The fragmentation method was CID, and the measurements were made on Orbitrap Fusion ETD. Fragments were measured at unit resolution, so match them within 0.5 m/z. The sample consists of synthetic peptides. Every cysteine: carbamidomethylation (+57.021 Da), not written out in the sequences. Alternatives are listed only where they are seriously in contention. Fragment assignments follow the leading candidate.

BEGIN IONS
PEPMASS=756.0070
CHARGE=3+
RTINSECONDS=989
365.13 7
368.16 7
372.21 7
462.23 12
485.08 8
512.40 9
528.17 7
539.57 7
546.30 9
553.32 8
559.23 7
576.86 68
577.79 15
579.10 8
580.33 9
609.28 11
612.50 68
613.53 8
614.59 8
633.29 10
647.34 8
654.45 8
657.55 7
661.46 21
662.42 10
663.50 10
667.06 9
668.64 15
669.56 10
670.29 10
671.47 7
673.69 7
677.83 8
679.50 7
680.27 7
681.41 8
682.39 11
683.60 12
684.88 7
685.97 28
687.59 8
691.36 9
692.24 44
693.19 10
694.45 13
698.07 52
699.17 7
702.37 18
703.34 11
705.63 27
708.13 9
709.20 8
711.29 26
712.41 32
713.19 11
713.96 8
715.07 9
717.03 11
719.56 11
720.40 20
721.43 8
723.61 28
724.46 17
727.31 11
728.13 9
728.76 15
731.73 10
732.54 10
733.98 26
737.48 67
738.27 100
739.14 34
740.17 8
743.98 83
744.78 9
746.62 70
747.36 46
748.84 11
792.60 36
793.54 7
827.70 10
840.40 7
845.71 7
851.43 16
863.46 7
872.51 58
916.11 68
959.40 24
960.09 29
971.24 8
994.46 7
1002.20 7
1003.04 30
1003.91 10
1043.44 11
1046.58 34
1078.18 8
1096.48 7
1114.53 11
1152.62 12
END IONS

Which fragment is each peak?
365.13: y3 | 462.23: y4 | 840.40: y7 | 1152.62: y10 | 576.86: y10^2 | 612.50: y11^2 | 705.63: y13^2 | 748.84: y14^2 | 792.60: y15^2 | 872.51: y16^2 | 916.11: y17^2 | 959.40: y18^2 | 1003.04: y19^2 | 1046.58: y20^2 | 698.07: y20^3 | 1043.44: b11 | 1114.53: b12 | 1096.48: b12-H2O

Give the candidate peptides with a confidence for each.
SSSSSSCSSSVAPSQHLQPM[+15.9949]AK (secure)